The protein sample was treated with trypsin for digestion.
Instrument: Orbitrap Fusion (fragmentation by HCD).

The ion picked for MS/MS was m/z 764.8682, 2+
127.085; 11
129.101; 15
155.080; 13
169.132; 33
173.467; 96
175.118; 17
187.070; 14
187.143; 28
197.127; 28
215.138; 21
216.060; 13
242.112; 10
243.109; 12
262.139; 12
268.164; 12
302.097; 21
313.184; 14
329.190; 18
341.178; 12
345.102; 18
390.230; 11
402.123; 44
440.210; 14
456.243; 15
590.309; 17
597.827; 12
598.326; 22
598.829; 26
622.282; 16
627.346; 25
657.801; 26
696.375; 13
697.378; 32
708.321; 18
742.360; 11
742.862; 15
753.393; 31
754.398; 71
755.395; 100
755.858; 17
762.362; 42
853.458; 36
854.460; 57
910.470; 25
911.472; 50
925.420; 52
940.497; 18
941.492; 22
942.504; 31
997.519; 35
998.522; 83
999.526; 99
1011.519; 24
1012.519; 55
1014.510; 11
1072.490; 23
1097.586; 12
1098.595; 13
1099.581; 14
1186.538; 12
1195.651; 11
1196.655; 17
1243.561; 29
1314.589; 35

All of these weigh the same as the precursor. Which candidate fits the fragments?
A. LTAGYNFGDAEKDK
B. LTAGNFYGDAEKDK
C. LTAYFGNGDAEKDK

Select B (LTAGNFYGDAEKDK).

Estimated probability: 0.99
Identified fragments: [(925.420, "y8"), (762.362, "y7"), (1314.589, "y12"), (1243.561, "y11"), (197.127, "b2-H2O"), (187.143, "a2"), (657.801, "y12^2"), (1072.490, "y9"), (215.138, "b2"), (708.321, "y13^2"), (590.309, "y5"), (755.858, "precursor-H2O^2"), (622.282, "y11^2"), (129.101, "y1-H2O"), (440.210, "b5-NH3"), (262.139, "y2"), (268.164, "b3-H2O"), (1186.538, "y10"), (243.109, "internal AGN"), (390.230, "y3")]